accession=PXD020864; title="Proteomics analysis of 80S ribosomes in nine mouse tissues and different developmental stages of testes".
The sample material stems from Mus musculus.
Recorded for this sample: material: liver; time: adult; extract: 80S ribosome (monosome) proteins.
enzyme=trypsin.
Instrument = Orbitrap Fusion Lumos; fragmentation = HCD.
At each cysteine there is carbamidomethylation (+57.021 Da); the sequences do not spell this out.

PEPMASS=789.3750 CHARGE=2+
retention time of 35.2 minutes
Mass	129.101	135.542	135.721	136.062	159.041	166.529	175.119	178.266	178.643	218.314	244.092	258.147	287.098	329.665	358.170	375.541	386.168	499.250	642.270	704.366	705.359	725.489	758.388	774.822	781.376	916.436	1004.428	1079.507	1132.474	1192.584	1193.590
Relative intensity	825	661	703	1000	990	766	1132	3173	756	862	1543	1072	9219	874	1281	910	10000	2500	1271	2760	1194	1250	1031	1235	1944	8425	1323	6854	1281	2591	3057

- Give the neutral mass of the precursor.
  Take the m/z, subtract 1.00728, multiply what remains by 2, and you get 1576.735 Da.

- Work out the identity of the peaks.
  704.37 → y6+
916.44 → y8+ +PD
1079.51 → y9+ +Y
1192.58 → y10+ +I
159.04 → b1+ +[+43.0058]-D
287.10 → b2+ +Q
386.17 → b3+ +V
499.25 → b4+ +I
129.10 → y1-H2O+
258.15 → y2-NH3+
358.17 → a3+
244.09 → int. DQ
642.27 → int. PDGKED
1193.59 → y10+ M+1

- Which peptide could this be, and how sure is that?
  [+43.0058]-DQVIYPDGKEDQK, probability 85%

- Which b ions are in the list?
  b1, b2, b3 and b4.